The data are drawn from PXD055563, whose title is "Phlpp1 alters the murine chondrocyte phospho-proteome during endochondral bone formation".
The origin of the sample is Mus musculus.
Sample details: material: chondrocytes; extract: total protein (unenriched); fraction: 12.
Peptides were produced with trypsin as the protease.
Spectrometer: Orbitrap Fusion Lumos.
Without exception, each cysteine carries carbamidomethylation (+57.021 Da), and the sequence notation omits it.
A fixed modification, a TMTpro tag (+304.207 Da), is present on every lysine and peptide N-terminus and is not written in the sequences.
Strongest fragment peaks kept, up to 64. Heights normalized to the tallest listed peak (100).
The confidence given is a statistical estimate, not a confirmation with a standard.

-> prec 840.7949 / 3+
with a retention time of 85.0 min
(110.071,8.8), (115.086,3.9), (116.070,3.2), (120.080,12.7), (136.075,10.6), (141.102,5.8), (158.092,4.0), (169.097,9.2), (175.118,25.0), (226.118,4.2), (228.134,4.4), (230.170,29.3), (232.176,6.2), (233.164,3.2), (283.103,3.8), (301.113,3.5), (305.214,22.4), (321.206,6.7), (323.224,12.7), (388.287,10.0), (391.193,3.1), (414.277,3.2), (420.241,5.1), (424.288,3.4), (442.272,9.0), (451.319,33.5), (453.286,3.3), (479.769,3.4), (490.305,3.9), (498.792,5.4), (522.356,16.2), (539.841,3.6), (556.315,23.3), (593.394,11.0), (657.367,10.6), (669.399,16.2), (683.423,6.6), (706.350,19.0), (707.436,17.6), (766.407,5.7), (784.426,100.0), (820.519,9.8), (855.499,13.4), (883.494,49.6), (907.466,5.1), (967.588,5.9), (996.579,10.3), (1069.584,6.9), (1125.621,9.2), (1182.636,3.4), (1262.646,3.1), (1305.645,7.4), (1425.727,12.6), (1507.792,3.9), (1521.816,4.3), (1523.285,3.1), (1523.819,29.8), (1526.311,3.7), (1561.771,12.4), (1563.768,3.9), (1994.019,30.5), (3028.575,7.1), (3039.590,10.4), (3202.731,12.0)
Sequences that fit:
#1 HNIDVLEGNEQFINAAK (secure)
Modified residues: only the fixed ones
Precursor mass error: -0.0 ppm
Bond coverage: 15 of 16
Source protein: Trypsin (P00761)
Residues: 61-77
Precursor neutral mass: 2519.363 Da
Cleavage: one end was not made by the enzyme
Fragment assignments: 451.319 = y1, 522.356 = y2, 593.394 = y3, 707.436 = y4, 820.519 = y5, 967.588 = y6, 442.272 = b1, 556.315 = b2, 669.399 = b3, 784.426 = b4, 883.494 = b5, 996.579 = b6, 498.792 = b6^2+, 1125.621 = b7, 1182.636 = b8, 1425.727 = b10, 907.466 = b13^2+, 414.277 = a1, 855.499 = a5, 228.134 = internal NI, 283.103 = internal EGN-18, 301.113 = internal EGN, 110.071 = imm H, 120.080 = imm F, 305.214 = whole tag